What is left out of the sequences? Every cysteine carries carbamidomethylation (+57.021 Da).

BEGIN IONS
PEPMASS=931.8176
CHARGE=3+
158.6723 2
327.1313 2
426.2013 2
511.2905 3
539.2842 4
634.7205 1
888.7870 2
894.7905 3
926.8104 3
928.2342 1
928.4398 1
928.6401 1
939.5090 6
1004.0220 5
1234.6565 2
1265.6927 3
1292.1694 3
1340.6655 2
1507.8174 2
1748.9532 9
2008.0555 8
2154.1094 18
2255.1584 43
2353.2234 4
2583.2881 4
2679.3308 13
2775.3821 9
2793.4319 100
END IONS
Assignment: LPDNVTFEEGALIEPLSVGIHACRR
ID confidence: 90%
Modifications: only the fixed ones
Elemental formula: C122H197N35O38S
Calculated monoisotopic mass: 2792.4279 Da
Precursor error: +1.1 ppm
Source protein: Sorbitol dehydrogenase (SORD, Q00796)
Species: Homo sapiens
Order not shown by the fragments: N4-V5, G10-L12, I13-E14, P15-R25
Ions assigned:
mz,ion
327.1313,internal PDN
426.2013,internal PDNV
511.2905,a5
539.2842,b5
939.5090,y17++
1004.0220,y18++
1234.6565,y22++
1265.6927,y11
1292.1694,y23++
1340.6655,y24++
1507.8174,y13
1748.9532,y16
2154.1094,y19
2255.1584,y20
2583.2881,y23
2793.4319,parent

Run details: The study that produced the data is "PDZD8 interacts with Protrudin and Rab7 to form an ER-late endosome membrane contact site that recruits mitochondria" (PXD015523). Sample species: Homo sapiens. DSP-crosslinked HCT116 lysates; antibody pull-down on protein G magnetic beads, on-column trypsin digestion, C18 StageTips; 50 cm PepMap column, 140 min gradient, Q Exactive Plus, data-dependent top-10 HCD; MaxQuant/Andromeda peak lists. Experimental condition: strain: HCT116; material: cells; treatment: DSP crosslinking; extract: immunoprecipitation, on-bead tryptic digest. Digest: trypsin. The instrument in this experiment was Q Exactive Plus. These are deconvoluted peaks, so an ion of higher charge, the precursor included, can appear at its 1+ m/z.